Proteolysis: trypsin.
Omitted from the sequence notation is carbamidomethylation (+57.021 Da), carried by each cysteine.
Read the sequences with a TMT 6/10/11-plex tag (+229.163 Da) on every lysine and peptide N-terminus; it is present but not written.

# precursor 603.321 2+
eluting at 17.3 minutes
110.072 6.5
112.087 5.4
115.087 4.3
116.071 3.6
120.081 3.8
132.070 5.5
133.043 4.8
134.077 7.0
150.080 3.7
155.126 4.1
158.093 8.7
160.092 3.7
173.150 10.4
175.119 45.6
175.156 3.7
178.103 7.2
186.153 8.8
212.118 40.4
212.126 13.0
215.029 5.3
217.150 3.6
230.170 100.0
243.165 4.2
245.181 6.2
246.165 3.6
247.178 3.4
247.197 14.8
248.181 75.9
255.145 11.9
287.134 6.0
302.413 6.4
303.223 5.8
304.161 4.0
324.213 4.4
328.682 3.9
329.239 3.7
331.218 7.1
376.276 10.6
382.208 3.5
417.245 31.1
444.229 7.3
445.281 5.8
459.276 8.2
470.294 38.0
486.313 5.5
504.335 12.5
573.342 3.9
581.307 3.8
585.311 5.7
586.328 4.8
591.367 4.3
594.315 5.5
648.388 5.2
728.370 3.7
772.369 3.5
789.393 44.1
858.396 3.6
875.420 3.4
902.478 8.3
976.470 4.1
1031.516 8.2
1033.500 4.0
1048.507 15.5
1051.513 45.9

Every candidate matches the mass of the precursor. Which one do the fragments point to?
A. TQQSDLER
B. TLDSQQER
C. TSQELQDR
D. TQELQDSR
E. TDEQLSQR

A

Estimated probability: 99%
Ions assigned:
112.09	imm. R-NH3
158.09	y1-NH3
175.12	y1
230.17	intact tag
287.13	y2-NH3
303.22	a1
304.16	y2
331.22	b1
417.25	y3
459.28	b2
594.32	precursor-H2O^2
772.37	b5-NH3
789.39	b5
858.40	y7-NH3
875.42	y7
902.48	b6
1031.52	b7